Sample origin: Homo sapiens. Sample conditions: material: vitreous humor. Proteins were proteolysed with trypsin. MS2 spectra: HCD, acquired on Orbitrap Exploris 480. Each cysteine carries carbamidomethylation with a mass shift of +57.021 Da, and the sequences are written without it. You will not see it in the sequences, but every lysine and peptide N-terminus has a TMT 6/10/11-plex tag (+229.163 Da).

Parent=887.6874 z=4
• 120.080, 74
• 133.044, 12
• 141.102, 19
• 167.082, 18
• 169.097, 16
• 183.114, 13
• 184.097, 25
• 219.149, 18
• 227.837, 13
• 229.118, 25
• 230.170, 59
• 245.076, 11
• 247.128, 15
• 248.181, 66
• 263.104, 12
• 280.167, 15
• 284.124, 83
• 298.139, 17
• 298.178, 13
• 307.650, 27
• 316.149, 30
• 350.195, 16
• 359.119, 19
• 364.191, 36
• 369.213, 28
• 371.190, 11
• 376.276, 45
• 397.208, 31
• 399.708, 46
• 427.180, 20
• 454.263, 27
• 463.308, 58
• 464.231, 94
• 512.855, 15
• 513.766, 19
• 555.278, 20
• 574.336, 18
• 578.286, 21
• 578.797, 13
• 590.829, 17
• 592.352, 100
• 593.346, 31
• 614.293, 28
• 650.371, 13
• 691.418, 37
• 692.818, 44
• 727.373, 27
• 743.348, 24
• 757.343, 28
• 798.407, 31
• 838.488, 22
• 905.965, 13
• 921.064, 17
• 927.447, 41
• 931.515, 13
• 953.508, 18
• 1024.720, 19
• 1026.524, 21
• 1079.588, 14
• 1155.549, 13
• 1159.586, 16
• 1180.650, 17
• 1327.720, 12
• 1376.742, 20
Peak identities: {"imm(F)": 120.080, "imm(C(cam))": 133.044, "cleaved tag": 230.170, "int(LPS-H2O)": 280.167, "int(PAD)": 284.124, "int(VES-H2O)": 298.139, "int(LPS)": 298.178, "b3++": 307.650, "int(VES)": 316.149, "int(END)": 359.119, "b4++": 364.191, "int(PSLA)": 369.213, "int(LAAD)": 371.190, "int(PADL)": 397.208, "b5++": 399.708, "b2+": 454.263, "b6++": 464.231, "b7++": 513.766, "int(PSLAAD)": 555.278, "int(ESK)": 574.336, "b8++": 578.286, "b3+": 614.293, "b10++": 692.818, "b4+": 727.373, "b11++": 757.343, "b5+": 798.407, "b6+": 927.447, "y6+": 953.508, "b7+": 1026.524, "b8+": 1155.549}
Likeliest peptide: SHCIAEVENDEMPADLPSLAADFVESKD
Estimated confidence: 85%
Modifications: only the fixed ones
Theoretical neutral mass: 3546.6900 Da
Error: +8.6 ppm
Matched intensity: 54%
Bonds covered: 10 of 27
Protein: Albumin (ALB, P02768)
Protein's organism: Homo sapiens
Observed mass: 3546.720 Da
Specificity: one end was not made by the enzyme